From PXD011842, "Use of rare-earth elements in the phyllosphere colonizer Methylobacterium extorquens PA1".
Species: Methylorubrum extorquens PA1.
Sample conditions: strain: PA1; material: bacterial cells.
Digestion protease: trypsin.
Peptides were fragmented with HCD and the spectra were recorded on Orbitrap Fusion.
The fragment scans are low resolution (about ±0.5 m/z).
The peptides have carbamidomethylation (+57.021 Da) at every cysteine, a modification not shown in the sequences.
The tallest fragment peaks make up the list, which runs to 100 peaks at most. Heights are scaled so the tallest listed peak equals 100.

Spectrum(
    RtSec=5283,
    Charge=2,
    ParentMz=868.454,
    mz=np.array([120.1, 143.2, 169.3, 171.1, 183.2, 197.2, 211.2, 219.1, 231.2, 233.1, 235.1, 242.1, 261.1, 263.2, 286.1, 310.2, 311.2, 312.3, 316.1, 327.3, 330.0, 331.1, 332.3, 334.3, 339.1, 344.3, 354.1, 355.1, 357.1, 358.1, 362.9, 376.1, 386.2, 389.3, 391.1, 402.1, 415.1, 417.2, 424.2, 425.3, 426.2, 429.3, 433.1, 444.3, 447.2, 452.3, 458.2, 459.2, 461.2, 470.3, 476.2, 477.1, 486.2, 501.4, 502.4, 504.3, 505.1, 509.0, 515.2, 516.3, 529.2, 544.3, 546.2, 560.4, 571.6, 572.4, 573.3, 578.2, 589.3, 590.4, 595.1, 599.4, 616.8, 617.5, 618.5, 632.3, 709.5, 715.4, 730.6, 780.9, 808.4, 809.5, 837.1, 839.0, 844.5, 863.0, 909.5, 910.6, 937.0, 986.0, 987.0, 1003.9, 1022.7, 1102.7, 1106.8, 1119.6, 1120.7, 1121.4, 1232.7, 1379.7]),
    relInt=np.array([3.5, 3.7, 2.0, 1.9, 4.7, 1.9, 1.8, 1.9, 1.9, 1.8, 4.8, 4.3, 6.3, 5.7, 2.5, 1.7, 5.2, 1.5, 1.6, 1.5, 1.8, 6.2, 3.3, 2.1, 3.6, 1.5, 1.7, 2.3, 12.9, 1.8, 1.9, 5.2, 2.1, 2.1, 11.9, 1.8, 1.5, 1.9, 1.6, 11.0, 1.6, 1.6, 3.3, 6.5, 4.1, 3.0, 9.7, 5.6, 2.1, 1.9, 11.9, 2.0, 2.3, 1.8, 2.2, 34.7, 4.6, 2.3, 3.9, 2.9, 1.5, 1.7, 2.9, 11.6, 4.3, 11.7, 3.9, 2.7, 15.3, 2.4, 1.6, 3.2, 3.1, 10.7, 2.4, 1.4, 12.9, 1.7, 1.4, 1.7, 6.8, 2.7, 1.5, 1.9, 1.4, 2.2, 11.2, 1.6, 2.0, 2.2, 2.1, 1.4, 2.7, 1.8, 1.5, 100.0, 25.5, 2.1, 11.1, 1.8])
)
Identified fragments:
709.5 → y(5)
808.4 → y(6)
909.5 → y(7)
1119.6 → y(9)
560.4 → y(9)(2+)
1232.7 → y(10)
242.1 → b(3)
357.1 → b(4)
504.3 → b(5)
617.5 → b(6)
286.1 → y(2)-H2O
578.2 → y(4)-NH3
599.4 → b(6)-H2O
476.2 → a(5)
589.3 → a(6)
120.1 → imm. F
358.1 → b(4) isotope
505.1 → b(5) isotope
618.5 → b(6) isotope
1120.7 → y(9) isotope
Best match: AGIDFLPLTVNYQER (prob. 0.99)
Mods: none
Backbone bonds with an ion: 7 of 14
Protein's organism: Methylorubrum extorquens
Stretches of unproven order: A1-I3, P7-L8, N11-R15